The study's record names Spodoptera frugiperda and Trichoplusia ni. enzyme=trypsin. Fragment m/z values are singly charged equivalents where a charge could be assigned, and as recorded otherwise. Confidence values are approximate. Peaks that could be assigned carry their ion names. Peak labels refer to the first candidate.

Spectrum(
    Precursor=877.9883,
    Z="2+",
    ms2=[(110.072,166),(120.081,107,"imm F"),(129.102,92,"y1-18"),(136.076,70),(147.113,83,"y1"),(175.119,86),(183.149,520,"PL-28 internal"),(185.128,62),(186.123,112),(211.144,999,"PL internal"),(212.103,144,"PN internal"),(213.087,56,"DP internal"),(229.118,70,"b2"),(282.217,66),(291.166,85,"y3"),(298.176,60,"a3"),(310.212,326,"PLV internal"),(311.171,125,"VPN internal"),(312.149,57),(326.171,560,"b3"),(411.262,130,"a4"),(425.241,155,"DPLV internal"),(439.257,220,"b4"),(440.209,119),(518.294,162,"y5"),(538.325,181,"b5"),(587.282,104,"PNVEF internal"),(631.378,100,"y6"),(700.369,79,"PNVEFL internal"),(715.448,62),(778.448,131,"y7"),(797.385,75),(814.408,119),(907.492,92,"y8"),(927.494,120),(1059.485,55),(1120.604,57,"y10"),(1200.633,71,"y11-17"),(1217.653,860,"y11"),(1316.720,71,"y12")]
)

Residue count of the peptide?
16 residues.

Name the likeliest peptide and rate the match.
IDPLVPNVEFLNIGSK, probability 99%